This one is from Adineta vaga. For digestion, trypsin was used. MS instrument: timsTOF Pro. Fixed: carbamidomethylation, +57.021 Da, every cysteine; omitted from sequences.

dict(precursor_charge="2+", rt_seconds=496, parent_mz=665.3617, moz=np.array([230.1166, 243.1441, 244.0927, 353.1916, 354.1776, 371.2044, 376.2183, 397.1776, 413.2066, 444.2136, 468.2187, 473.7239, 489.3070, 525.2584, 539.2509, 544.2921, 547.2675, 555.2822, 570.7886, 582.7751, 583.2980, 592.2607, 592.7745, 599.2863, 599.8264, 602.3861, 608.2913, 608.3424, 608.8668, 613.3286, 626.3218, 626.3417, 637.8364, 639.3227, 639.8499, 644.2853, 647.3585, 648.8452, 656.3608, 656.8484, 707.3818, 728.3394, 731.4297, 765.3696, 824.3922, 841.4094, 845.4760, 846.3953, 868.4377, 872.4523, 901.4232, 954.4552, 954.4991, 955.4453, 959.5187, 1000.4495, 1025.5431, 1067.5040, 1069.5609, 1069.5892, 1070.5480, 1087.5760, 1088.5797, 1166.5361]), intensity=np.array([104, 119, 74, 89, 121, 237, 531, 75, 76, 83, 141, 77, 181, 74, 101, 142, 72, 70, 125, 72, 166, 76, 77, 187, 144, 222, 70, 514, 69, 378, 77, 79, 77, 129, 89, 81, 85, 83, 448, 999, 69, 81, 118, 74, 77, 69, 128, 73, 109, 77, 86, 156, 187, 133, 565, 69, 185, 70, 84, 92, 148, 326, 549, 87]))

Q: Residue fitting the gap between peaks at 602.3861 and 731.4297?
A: Gap of 129.0436 observed, consistent with residue mass 129.0426 for glutamate (E).

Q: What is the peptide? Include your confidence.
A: NKQNNELLATGK (secure)

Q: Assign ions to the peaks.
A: 243.1441 b2, 244.0927 internal NE, 353.1916 b3-H2O, 354.1776 b3-NH3, 371.2044 b3, 376.2183 y4, 468.2187 b4-NH3, 489.3070 y5, 544.2921 y10²⁺, 555.2822 b10-NH3²⁺, 583.2980 b11-H2O²⁺, 599.2863 b5, 599.8264 y11-NH3²⁺, 602.3861 y6, 608.3424 y11²⁺, 656.3608 p-H2O²⁺, 656.8484 p-NH3²⁺, 728.3394 b6, 731.4297 y7, 824.3922 b7-NH3, 841.4094 b7, 845.4760 y8, 954.4991 b8, 959.5187 y9, 1025.5431 b9, 1069.5609 y10-H2O, 1070.5480 y10-NH3, 1087.5760 y10

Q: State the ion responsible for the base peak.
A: Ion: p-NH3²⁺. m/z: 656.8484. Corresponds to the whole peptide after loss of ammonia.